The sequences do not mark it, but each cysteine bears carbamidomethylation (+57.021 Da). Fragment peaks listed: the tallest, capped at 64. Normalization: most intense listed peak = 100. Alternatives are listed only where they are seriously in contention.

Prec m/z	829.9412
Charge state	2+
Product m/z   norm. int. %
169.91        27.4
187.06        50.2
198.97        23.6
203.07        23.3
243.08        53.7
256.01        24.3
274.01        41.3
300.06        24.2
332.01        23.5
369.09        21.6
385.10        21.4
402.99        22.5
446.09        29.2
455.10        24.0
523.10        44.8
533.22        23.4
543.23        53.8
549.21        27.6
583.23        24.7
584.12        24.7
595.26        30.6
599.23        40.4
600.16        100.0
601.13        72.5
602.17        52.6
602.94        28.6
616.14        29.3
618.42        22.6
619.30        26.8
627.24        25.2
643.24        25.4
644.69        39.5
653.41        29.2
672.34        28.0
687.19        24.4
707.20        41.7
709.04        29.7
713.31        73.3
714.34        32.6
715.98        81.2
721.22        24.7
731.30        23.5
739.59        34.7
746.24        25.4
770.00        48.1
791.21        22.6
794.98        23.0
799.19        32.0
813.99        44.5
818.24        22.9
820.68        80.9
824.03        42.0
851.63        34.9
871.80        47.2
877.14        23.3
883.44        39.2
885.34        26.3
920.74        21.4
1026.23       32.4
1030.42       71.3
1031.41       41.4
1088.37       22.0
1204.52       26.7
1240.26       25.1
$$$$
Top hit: IESGEIFGLLGPNGAGK
Certainty: 99%
Modifications: none | Calculated monoisotopic mass: 1657.8675 Da | Intensity explained: 30% | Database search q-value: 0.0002 | Protein: Daunorubicin resistance ABC transporter ATPase subunit (Tery_4160, Q10X58) | Species: Trichodesmium erythraeum | Precursor neutral mass: 1657.868 Da | Order not shown by the fragments: I1-E2, S3-I6, G8-L9, G14-K17
Explained peaks:
- y4, 332.01
- y5, 446.09
- y6, 543.23
- y7, 600.16
- y8, 713.31
- y10, 883.44
- y11, 1030.42
- y15²⁺, 709.04
- b2, 243.08
- y7-NH3, 583.23
- b4-H2O, 369.09
- parent-H2O²⁺, 820.68
- y8 13C, 714.34
- y11 13C, 1031.41

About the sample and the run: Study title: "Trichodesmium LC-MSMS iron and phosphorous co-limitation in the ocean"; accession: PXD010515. The sample derives from Trichodesmium erythraeum IMS101. The sample: strain: IMS101. Peptides were generated by digestion with trypsin. Instrument of acquisition: Orbitrap Fusion. Fragments were measured at unit resolution, so match them within 0.5 m/z.